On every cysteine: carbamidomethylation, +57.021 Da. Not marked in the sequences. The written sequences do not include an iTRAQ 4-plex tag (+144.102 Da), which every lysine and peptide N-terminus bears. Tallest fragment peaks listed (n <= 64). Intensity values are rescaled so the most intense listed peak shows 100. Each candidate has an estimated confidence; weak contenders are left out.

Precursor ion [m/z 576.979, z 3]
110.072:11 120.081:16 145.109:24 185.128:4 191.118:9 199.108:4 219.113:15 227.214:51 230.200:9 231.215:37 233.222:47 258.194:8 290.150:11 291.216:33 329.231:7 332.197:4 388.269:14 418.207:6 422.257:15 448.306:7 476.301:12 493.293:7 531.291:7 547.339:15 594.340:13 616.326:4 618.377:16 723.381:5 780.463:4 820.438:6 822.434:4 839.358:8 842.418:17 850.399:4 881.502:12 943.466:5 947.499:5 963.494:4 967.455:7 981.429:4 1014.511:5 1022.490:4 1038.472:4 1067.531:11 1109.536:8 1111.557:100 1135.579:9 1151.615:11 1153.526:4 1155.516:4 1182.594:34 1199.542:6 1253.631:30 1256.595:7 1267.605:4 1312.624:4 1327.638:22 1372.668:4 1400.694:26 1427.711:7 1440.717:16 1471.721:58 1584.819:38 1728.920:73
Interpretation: IAFAAPATPETAMK and a sodium ion in place of a proton (+21.982 Da), position not fixed by the fragments 90%
Precursor neutral mass: 1727.915 Da
Fragment assignments: Imm-F at 120.081 | intact tag at 145.109 | int(AF-CO) at 191.118 | int(TP) at 199.108 | int(AF) at 219.113 | a1+ at 230.200 | b1+ at 258.194 | int(AFA) at 290.150 | y1+ at 291.216 | b2+ at 329.231 | y2+ at 422.257 | a3+ at 448.306 | b3+ at 476.301 | y3+ at 493.293 | b4+ at 547.339 | y4+ at 594.340 | b5+ at 618.377 | y6+ at 842.418 | y7+ at 943.466 | y8+ at 1014.511 | y9+ at 1111.557 | b10+ at 1135.579 | y10+ at 1182.594 | y11+ at 1253.631 | y12+ at 1400.694 | p+ at 1728.920

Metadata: Species of origin: Neisseria gonorrhoeae. Recorded for this sample: material: cells; medium: GC agar; time: 20 h growth; extract: whole-cell lysate, tryptic peptides; itraq channels: reference strain ATCC 49226 (114) and three cephalosporin-resistant clinical isolates (115, 116, 117). The sample was digested using trypsin. Which instrument? Q Exactive.